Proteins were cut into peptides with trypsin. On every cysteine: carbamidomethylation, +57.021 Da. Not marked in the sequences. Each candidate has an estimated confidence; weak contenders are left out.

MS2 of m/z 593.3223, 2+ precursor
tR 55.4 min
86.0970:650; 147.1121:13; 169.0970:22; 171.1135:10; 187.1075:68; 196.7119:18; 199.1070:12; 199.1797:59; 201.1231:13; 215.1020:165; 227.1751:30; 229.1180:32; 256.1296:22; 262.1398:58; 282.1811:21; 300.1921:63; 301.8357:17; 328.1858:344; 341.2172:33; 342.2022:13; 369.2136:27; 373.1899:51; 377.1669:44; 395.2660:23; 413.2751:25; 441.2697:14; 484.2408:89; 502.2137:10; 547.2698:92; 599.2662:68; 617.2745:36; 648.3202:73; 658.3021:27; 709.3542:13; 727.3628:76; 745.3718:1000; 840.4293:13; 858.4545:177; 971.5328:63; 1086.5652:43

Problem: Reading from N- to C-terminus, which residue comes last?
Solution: K (lysine).

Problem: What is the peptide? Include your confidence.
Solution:
- VDILPTGLDDK: 99%

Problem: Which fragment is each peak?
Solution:
y7: 745.3718
L/I immonium: 86.0970
b3: 328.1858
y8: 858.4545
b2: 215.1020
y5: 547.2698
int PTGLD: 484.2408
y7-H2O: 727.3628
y6: 648.3202
a2: 187.1075
int PTGLDD: 599.2662
y9: 971.5328
a3: 300.1921
int IL-CO: 199.1797
y2: 262.1398
y7++: 373.1899
y3: 377.1669
y10: 1086.5652
int DI: 229.1180
int IL: 227.1751
int LPTG: 369.2136
a4: 413.2751
int PTG: 256.1296
b4: 441.2697
int DIL: 342.2022
int DI-CO: 201.1231
y1: 147.1121
int PT: 199.1070
int GL: 171.1135

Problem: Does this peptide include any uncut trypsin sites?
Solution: Missed cleavages: none.

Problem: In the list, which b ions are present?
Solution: b2, b3 and b4.

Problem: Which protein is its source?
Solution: Amine oxidase (SMACR_08598, A0A8S8ZVK4), residues 239 to 249.